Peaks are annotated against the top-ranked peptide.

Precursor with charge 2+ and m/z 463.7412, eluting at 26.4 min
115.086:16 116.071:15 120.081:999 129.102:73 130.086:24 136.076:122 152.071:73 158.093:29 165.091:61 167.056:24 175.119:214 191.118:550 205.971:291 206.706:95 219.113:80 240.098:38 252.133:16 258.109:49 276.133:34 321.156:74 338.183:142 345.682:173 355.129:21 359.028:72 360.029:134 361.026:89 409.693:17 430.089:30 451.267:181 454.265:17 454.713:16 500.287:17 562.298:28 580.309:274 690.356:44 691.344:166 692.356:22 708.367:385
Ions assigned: 120.08: imm. F, 136.08: imm. Y, 158.09: y1-NH3, 175.12: y1, 191.12: a2, 219.11: b2, 240.10: int. QE-H2O, 258.11: int. QE, 276.13: int. FQ, 321.16: y2-NH3, 338.18: y2, 345.68: y5-H2O(2+), 451.27: y3, 562.30: y4-H2O, 580.31: y4, 690.36: y5-H2O, 691.34: y5-NH3, 708.37: y5
Top hit: AFQELYR
Certainty: near certain
Modifications: none | Precursor error: +2.2 ppm | Share of listed intensity explained: 76% | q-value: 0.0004 | Source protein: HTH-type sugar sensing transcriptional regulator TrmBL1 (trmBL1, Q8U4G4) | Observed mass: 925.468 Da | Stretches of unproven order: A1-F2

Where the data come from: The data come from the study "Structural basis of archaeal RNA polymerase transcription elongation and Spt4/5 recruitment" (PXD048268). Species: Pyrococcus furiosus. The digestion used trypsin. Spectra were acquired on Q Exactive HF.